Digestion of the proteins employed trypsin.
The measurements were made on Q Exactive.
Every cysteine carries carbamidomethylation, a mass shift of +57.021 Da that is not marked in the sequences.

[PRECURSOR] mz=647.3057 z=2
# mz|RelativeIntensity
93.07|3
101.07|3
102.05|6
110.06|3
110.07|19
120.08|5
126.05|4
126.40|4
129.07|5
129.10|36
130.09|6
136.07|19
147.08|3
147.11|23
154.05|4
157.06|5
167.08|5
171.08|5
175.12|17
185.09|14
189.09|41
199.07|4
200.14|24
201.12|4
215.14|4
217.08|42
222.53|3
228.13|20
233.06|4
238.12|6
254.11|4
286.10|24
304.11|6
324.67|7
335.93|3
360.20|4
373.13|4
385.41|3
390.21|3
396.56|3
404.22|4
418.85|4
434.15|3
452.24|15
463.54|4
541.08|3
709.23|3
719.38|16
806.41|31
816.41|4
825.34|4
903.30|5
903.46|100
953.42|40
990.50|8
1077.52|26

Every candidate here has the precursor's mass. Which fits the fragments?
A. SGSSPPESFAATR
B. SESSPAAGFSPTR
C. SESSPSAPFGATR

Choose C, SESSPSAPFGATR. Ion matches (b and y): 1 for A, 8 for B and 12 for C.

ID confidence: 99%
Peak identities: 101.07: internal-GA-CO, 102.05: immonium E, 120.08: immonium F, 129.07: internal-GA, 167.08: internal-SP-H2O, 175.12: y1, 185.09: internal-SP, 189.09: a2, 199.07: b2-H2O, 217.08: b2, 286.10: b3-H2O, 304.11: b3, 324.67: y6^2+, 360.20: y7^2+, 373.13: b4-H2O, 404.22: y4, 452.24: y9^2+, 719.38: y7, 806.41: y8, 903.46: y9, 990.50: y10, 1077.52: y11